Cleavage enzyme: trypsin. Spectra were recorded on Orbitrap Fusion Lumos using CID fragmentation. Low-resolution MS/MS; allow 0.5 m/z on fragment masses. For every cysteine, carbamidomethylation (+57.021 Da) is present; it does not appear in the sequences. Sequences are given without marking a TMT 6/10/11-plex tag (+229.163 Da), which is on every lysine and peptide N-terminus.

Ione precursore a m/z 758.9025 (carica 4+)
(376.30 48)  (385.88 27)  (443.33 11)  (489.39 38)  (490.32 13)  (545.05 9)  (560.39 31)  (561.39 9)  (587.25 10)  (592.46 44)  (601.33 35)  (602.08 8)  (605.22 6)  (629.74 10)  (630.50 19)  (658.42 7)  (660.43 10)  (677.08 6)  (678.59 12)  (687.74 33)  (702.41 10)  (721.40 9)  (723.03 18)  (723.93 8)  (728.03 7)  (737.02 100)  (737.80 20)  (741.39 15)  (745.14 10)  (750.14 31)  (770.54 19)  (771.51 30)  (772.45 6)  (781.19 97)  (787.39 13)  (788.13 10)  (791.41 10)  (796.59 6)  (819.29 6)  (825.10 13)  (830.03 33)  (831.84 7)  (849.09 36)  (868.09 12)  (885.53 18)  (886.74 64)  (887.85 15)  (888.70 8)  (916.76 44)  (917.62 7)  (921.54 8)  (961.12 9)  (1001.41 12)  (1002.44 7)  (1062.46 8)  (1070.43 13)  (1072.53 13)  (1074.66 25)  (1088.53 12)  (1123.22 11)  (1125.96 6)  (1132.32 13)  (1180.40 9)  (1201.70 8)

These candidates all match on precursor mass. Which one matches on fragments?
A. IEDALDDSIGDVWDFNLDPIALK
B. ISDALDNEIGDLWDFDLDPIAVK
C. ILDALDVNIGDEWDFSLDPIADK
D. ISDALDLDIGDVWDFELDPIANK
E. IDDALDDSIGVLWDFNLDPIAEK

Answer: A (IEDALDDSIGDVWDFNLDPIALK). Count the b and y ions that match: 19 for A, 4 for B, 3 for C, 9 for D and 2 for E.

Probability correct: 99%
Assignments:
376.30	y1
385.88	y5^2
443.33	y6^2
489.39	y2
490.32	y2+i
560.39	y3
561.39	y3+i
587.25	b3
601.33	b9^2
658.42	b4
678.59	b11-H2O^2
687.74	b11^2
728.03	b12-H2O^2
737.02	b12^2
770.54	y5
771.51	b5
772.45	b5+i
781.19	y11^2
830.03	b13^2
885.53	y6
916.76	y14^2
961.12	b15^2
1001.41	b7
1002.44	b7+i
1088.53	b8
1132.32	b18^2
1201.70	b9